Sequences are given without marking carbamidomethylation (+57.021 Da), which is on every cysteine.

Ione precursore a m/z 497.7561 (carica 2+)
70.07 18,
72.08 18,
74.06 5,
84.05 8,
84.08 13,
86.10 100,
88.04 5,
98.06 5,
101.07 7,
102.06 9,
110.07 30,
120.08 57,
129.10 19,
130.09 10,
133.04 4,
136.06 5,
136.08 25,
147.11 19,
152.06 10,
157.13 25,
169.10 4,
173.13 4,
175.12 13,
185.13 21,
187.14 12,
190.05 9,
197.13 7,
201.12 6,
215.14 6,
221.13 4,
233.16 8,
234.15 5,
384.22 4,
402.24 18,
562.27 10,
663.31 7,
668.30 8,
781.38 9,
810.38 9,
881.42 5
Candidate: LAFTCPASK - firm
PTMs: only the fixed ones
Molecular formula: C44H71N11O13S
Precursor error: +2.3 ppm
Share of listed intensity explained: 63%
Bond coverage: 7 of 8
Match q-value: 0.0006
Protein: LDL receptor repeat-containing protein egg-1 (egg-1, Q09967)
Residues: 377-385
Precursor neutral mass: 993.498 Da
Fragment ions:
  70.07 Imm-P
  74.06 Imm-T
  84.08 Imm-K-NH3
  86.10 Imm-L/I
  120.08 Imm-F
  129.10 y1-H2O
  130.09 y1-NH3
  133.04 Imm-C(cam)
  147.11 y1
  157.13 a2
  169.10 internal PA
  185.13 b2
  234.15 y2
  384.22 y4-H2O
  402.24 y4
  562.27 y5
  663.31 y6
  810.38 y7
  881.42 y8

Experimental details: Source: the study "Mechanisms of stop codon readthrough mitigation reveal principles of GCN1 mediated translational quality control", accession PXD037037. The study covers Caenorhabditis elegans and Homo sapiens. Protease used: trypsin. The instrument was Q Exactive HF, and the fragmentation method was HCD.